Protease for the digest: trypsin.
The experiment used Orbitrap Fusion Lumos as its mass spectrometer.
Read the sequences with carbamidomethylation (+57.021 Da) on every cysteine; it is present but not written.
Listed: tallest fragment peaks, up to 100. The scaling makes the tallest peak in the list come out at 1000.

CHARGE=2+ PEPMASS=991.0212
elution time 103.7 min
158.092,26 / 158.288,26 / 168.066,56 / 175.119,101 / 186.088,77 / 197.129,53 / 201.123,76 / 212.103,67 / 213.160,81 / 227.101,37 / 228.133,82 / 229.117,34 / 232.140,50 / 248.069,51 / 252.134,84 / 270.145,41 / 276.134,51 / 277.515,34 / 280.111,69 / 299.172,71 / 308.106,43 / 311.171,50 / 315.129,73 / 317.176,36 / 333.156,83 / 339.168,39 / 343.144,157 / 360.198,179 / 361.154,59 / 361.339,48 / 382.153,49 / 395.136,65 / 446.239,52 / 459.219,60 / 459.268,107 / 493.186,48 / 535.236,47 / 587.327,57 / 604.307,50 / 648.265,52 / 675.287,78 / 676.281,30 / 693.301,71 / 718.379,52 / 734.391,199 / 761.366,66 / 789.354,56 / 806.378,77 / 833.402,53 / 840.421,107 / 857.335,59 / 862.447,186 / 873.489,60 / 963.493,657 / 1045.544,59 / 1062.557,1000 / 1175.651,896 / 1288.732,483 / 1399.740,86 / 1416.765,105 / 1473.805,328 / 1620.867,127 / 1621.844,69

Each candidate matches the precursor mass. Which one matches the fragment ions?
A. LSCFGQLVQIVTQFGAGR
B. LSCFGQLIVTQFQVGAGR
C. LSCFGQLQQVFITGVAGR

Which one? B, LSCFGQLIVTQFQVGAGR. Counting the matched b and y ions gives 12 for A, 18 for B and 11 for C.

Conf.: 99%
Peak identities: 1062.56 y10, 1175.65 y11, 963.49 y9, 1288.73 y12, 1473.81 y14, 734.39 y7, 862.45 y8, 360.20 y4, 343.14 b3-H2O, 1620.87 y15, 459.27 y5, 175.12 y1, 333.16 a3, 228.13 int QV, 213.16 int IV, 675.29 b6-H2O, 806.38 b7, 186.09 int GQ, 201.12 b2, 693.30 b6, 299.17 int GQL, 280.11 int CF-CO, 1621.84 b14, 395.14 int SCF, 361.15 b3, 1045.54 y10-NH3, 587.33 y6, 789.35 b7-NH3, 446.24 int FGQL, 276.13 int QF, 248.07 int SC, 232.14 y2, 493.19 int CFGQ, 308.11 int CF, 676.28 b6-NH3, 158.09 y1-NH3